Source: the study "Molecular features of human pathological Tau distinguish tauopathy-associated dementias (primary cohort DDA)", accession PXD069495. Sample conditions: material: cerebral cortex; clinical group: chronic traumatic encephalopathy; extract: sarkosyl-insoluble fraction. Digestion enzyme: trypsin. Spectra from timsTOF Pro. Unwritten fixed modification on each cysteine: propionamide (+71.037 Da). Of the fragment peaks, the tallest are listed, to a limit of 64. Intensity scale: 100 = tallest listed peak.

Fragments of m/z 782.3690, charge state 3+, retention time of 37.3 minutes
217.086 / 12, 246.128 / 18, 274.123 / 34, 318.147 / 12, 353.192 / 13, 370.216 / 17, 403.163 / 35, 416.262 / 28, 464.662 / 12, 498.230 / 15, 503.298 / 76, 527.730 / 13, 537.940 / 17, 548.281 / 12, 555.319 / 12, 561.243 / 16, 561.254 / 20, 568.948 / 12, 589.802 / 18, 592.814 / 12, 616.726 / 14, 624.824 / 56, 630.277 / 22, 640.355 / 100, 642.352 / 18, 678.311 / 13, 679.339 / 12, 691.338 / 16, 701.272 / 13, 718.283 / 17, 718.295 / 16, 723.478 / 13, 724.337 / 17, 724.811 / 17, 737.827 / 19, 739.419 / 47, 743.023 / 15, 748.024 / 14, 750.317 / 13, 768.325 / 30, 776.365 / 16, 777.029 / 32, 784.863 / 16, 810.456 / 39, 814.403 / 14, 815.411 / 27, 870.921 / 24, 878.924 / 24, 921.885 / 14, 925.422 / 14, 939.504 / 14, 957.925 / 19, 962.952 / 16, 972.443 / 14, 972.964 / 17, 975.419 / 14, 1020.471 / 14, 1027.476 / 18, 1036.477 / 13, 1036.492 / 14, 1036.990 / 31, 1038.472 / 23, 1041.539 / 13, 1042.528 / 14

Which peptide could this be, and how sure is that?
1. CVEWEKEEGGSTEAVHSGLAR - very high

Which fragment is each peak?
m/z 416.262: y4
m/z 503.298: y5
m/z 640.355: y6
m/z 739.419: y7
m/z 370.216: y7^2+
m/z 810.456: y8
m/z 939.504: y9
m/z 592.814: y12^2+
m/z 814.403: y16^2+
m/z 878.924: y17^2+
m/z 1036.492: y19^2+
m/z 274.123: b2
m/z 403.163: b3
m/z 718.283: b5
m/z 975.419: b7
m/z 768.325: b13^2+
m/z 921.885: b16^2+
m/z 962.952: y18-H2O^2+
m/z 1027.476: y19-H2O^2+
m/z 246.128: a2
m/z 776.365: precursor-H2O^3+
m/z 1036.990: y19^2+ isotope

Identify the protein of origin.
Probable E3 ubiquitin-protein ligase HECTD4 (HECTD4, Q9Y4D8), residues 1334 to 1354.